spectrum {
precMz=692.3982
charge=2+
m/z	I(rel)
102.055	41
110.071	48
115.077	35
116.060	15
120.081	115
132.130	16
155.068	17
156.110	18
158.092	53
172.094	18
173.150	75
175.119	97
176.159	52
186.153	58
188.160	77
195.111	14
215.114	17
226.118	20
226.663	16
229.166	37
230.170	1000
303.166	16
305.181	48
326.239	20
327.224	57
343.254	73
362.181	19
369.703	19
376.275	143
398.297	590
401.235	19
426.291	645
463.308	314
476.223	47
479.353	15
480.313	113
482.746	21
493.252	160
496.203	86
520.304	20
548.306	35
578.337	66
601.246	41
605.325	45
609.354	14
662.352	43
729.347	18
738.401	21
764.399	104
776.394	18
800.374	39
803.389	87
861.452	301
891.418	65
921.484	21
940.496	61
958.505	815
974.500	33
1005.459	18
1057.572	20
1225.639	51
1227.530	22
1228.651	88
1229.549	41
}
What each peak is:
- y1, 376.275
- y2, 463.308
- y3, 578.337
- y5, 764.399
- y6, 861.452
- y7, 958.505
- y8, 1057.572
- b1, 327.224
- b2, 426.291
- b7, 921.484
- y7-H2O, 940.496
- a2, 398.297
- internal PPGED, 496.203
- immonium E, 102.055
- whole tag, 230.170
Proposed peptide: (+229.16)-PVPPGEDSK(+229.16) [almost certain, 99%]
Mods: a TMT 6/10/11-plex tag on the N-terminus and a TMT 6/10/11-plex tag on K9
Chemical formula: C56[13C]8H104N12[15N]2O19
Precursor mass error: +0.5 ppm
Matched intensity: 67%
Measured neutral mass: 1382.782 Da
Termini: one end was not made by the enzyme

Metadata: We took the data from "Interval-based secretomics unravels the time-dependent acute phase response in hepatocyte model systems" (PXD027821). The sample was obtained from Homo sapiens. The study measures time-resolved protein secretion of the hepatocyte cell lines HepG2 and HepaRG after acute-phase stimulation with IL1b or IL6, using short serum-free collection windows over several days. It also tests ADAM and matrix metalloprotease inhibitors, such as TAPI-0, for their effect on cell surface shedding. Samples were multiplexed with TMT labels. Recorded for this sample: material: secretome (cell culture supernatant). The digesting enzyme was trypsin. What were the spectra measured on? Q Exactive.